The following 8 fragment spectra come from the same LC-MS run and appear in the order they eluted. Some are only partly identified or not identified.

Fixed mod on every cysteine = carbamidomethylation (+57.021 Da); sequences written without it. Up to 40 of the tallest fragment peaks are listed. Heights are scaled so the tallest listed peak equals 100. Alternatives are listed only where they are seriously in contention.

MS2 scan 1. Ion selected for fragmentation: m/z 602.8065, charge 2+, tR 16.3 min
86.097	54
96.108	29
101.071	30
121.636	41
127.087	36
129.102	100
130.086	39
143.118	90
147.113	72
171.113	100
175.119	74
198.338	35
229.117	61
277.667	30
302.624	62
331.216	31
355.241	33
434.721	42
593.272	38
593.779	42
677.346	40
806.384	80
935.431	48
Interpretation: AVVEEAGSSVEK
Match confidence: 90%
Formula: C50H85N13O21
Precursor error: +0.1 ppm
Intensity explained: 47%
Cleavages seen: 5 of 11
Measured neutral mass: 1203.598 Da
Annotation:
147.113,y1
677.346,y7
806.384,y8
935.431,y9
171.113,b2
129.102,y1-H2O
130.086,y1-NH3
143.118,a2

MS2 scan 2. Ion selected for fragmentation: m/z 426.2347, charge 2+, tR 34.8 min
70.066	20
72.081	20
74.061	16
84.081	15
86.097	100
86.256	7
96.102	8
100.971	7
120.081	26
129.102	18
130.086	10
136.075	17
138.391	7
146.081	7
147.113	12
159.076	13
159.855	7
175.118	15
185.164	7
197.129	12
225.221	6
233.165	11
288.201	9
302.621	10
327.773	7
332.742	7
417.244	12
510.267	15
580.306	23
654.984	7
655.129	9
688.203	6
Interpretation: TGLYELR
Match confidence: 98%
Formula: C38H62N10O12
Precursor error: -0.0 ppm
Intensity explained: 44%
Cleavages seen: 5 of 6
Measured neutral mass: 850.455 Da
Annotation:
175.118,y1
288.201,y2
417.244,y3
580.306,y4
159.076,b2
74.061,a1
86.097,Imm-L/I
136.075,Imm-Y

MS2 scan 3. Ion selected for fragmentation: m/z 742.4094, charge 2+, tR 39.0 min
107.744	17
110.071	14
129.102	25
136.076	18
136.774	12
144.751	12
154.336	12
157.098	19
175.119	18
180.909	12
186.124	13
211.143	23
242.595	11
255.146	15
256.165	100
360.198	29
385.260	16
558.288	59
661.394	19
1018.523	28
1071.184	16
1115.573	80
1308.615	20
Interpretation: GVVLPGGQDSQVVTK
Match confidence: 90%
Formula: C64H110N18O22
Precursor error: +0.0 ppm
Intensity explained: 60%
Cleavages seen: 5 of 14
Measured neutral mass: 1482.804 Da
Annotation:
661.394,y6
1018.523,y10
1115.573,y11
558.288,y11^2
157.098,b2
256.165,b3
129.102,a2
211.143,int(LP)

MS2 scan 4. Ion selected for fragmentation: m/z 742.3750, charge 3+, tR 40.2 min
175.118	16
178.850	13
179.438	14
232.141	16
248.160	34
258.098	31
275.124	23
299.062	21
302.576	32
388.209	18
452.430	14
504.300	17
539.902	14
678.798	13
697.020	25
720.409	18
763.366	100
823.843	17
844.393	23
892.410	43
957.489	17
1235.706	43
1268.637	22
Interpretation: HHIDNVQITFKEPFGTEGR
Match confidence: 90%
Formula: C99H149N29O30
Precursor error: +0.3 ppm
Intensity explained: 48%
Cleavages seen: 8 of 18
Measured neutral mass: 2224.103 Da
Annotation:
175.118,y1
232.141,y2
763.366,y7
892.410,y8
1268.637,y11
275.124,b2
388.209,b3
844.393,b7
957.489,b8

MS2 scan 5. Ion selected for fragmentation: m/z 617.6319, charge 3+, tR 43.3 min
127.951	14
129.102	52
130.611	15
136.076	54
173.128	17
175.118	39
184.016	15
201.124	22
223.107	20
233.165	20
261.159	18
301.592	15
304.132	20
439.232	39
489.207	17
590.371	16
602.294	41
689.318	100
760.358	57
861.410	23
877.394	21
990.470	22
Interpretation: IFKEIDEDTASYTYR
Match confidence: 99%
Formula: C83H123N19O29
Precursor error: +0.2 ppm
Intensity explained: 63%
Cleavages seen: 7 of 14
Measured neutral mass: 1849.874 Da
Annotation:
175.118,y1
439.232,y3
602.294,y4
689.318,y5
760.358,y6
861.410,y7
261.159,b2
990.470,b8
233.165,a2
136.076,Imm-Y

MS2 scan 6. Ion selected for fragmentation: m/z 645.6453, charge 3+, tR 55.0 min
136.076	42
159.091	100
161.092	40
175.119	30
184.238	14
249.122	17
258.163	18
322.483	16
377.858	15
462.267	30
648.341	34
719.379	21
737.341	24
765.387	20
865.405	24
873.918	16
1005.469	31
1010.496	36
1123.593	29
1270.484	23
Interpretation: TSWANDHLYQAWTVSR
Match confidence: 90%
Formula: C87H123N25O26
Precursor error: +3.6 ppm
Intensity explained: 73%
Cleavages seen: 7 of 15
Measured neutral mass: 1933.914 Da
Annotation:
175.119,y1
462.267,y4
648.341,y5
719.379,y6
1010.496,y8
1123.593,y9
873.918,y14^2
737.341,b12^2
865.405,y14-NH3^2
161.092,a2
136.076,Imm-Y
159.091,Imm-W

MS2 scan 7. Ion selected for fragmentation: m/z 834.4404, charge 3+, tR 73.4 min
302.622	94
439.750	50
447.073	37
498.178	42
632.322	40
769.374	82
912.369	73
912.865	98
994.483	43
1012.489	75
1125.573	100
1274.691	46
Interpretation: IGHVLFNPAAENILATASGDYTVK
Match confidence: 60%
Measured neutral mass: 2500.299 Da
Annotation:
769.374,y7
1012.489,y10
1125.573,y11
439.750,b8^2
632.322,b12^2
994.483,y10-H2O

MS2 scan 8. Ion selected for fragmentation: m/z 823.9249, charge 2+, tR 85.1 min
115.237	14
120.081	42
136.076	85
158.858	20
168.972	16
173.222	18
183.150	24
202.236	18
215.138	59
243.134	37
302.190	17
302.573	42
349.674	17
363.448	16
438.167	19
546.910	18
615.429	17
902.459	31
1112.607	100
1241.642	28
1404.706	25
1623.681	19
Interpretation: ELYEPLWDELLAR
Match confidence: 90%
Formula: C77H115N17O23
Precursor error: +0.0 ppm
Intensity explained: 54%
Cleavages seen: 4 of 12
Measured neutral mass: 1645.835 Da
Annotation:
902.459,y7
1112.607,y9
1241.642,y10
1404.706,y11
243.134,b2
215.138,a2
136.076,Imm-Y

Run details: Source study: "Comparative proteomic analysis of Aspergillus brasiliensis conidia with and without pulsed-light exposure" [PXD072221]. Sample organism: Aspergillus brasiliensis CBS 101740. Sample conditions: strain: CBS 101740; material: conidia; treatment: pulsed light; dose: 1.24 J/cm2. The protein sample was treated with trypsin for digestion. Instrument of acquisition: Q Exactive HF.